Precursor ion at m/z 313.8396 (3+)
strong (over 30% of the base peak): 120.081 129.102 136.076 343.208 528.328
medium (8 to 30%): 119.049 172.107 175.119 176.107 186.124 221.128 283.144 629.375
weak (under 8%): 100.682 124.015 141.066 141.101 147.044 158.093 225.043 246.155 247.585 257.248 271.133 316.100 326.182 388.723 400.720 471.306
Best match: YFTGKPAR - 99%
Modified residues: none; Precursor mass error: -0.5 ppm; Protein's organism: Blautia producta; Order taken from the database: none
Peak annotations: 120.08 = immonium F, 136.08 = immonium Y, 158.09 = y1-NH3, 172.11 = y3++, 175.12 = y1, 186.12 = GK internal, 246.16 = y2, 283.14 = a2, 326.18 = y3-NH3, 343.21 = y3, 388.72 = y7++, 471.31 = y4, 528.33 = y5, 629.38 = y6

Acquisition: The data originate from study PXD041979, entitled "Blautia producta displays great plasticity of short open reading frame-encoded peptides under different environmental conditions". Derived from Blautia producta ATCC 27340 = DSM 2950. Recorded for this sample: strain: DSM 2950; genome: CP039126; material: cells; time: exponential phase; medium: YCFA; extract: low-molecular-weight fraction, basic depletion (ACN/TEAB). Proteolysis was carried out with trypsin. Fragmentation mode: HCD.